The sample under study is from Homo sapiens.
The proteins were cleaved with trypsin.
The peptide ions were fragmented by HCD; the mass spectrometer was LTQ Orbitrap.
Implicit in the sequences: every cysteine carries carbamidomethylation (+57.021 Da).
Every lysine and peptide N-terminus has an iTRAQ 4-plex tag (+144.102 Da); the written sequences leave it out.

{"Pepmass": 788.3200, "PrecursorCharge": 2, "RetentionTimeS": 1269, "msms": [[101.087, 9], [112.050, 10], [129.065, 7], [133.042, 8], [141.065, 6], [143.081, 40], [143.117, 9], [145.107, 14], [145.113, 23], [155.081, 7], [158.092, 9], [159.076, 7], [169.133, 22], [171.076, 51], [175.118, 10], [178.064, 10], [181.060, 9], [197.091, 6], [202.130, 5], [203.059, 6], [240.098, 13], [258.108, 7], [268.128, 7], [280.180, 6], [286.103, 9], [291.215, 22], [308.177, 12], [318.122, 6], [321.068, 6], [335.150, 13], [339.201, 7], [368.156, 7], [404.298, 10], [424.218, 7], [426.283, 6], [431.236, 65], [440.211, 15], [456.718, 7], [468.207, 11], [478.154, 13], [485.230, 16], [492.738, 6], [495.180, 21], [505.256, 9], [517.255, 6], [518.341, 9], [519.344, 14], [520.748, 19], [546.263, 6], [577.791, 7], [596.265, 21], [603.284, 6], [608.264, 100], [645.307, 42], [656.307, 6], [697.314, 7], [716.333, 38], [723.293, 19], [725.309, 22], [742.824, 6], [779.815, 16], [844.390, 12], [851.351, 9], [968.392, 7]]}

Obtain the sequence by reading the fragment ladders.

With m/z 788.3200 and charge 2+, the precursor has a neutral mass of 1574.625 Da.

y series from the C-terminal end, starting value H2O + H+ (19.018):
y1 175.118: +156.100 = R
y2 335.150: +160.032 = C(+57.02)
y3 495.180: +160.030 = C(+57.02)
y4 608.264: +113.084 = L/I
y5 723.293: +115.029 = D
y6 851.351: +128.058 = Q
Final y -> MH+: 724.28 = a gap that this step does not resolve

b ladder, read from the N-terminal end, beginning with a proton (1.007):
b1 308.177: +307.170 = Y with the terminal +144.10
b2 468.207: +160.030 = C(+57.02)
b3 596.265: +128.058 = Q
b4 725.309: +129.044 = E
b6 968.392: +243.083 = a gap, perhaps D + Q, or E + N, or G + W

The peptide in the match is YCQEQDLCCR, at 1574.640 Da by calculation. The steps do not tell L from I, so the letters chosen there are not shown by the ladders.

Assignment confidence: high
Annotated peaks:
  175.118 y1
  335.150 y2
  495.180 y3
  608.264 y4
  723.293 y5
  851.351 y6
  308.177 b1
  468.207 b2
  596.265 b3
  725.309 b4
  968.392 b6
  158.092 y1-NH3
  318.122 y2-NH3
  478.154 y3-NH3
  280.180 a1
  440.211 a2
  697.314 a4
  779.815 p-NH3++
  133.042 immonium C(cam)